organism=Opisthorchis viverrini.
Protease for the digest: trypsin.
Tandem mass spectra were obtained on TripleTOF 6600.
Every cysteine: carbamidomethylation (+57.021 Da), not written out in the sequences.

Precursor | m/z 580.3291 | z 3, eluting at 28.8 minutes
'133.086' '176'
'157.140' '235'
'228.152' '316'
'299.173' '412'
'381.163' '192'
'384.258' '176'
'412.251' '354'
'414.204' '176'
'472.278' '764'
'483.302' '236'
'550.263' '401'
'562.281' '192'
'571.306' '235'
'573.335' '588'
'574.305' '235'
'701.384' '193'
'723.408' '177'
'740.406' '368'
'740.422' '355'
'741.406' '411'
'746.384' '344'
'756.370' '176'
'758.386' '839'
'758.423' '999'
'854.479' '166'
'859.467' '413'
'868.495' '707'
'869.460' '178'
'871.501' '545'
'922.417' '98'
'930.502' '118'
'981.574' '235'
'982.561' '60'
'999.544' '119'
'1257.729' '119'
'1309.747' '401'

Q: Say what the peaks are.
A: {"299.17": "b3", "384.26": "a4", "412.25": "b4", "483.30": "b5", "573.34": "y5", "701.38": "y6", "723.41": "b8-NH3", "740.41": "y7-H2O", "740.42": "b8", "758.42": "y7", "854.48": "y8-NH3", "868.50": "b9", "871.50": "y8", "981.57": "b10", "999.54": "y9", "1309.75": "y13-H2O"}

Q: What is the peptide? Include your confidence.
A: IANLASGLQIGQTPISR (very strong)

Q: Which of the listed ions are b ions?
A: b3, b4, b5, b8, b9 and b10.

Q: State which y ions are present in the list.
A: y5, y6, y7, y8 and y9.

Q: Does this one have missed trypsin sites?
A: No.